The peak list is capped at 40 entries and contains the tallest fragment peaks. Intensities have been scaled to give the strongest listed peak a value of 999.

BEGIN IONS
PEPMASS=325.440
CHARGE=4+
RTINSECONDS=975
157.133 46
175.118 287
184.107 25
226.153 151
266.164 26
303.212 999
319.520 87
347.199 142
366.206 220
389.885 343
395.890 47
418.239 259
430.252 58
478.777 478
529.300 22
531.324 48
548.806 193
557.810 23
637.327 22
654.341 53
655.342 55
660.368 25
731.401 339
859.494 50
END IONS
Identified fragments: {"y1 +R": 175.12, "y2 +K": 303.21, "y3 +D": 418.24, "y4 +I": 531.32, "y4++": 266.16, "y5 +E": 660.37, "y6 +A": 731.40, "y6++": 366.21, "y7 +K": 859.49, "y7++": 430.25, "y8++ +P": 478.78, "y8+++": 319.52, "y9++ +T": 529.30, "y10++ +G": 557.81, "y11+++ +A": 395.89, "y10-H2O++": 548.81, "a2": 157.13, "PK internal": 226.15, "PKAEID internal": 654.34}
Match: IAGTPKAEIDKR
Assignment confidence: 99%
Modifications: none | Chemical formula: C56H99N17O18 | Explained intensity: 85% | Stretches of unproven order: none

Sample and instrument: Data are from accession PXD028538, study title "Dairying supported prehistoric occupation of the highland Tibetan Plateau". Paleoproteomic study of ancient dental calculus from 40 individuals at archaeological sites across the interior Tibetan Plateau, spanning the late Neolithic to the Imperial period, to trace the onset of dairy consumption. Individuals were grouped by whether they came from arable or non-arable (high-altitude steppe) regions. Extraction blanks and ancient sheep bone positive controls were processed with each of five extraction batches. Recorded for this sample: extract: SP3 protein extraction, tryptic peptides. The digesting enzyme was trypsin. The peptides were measured on Q Exactive.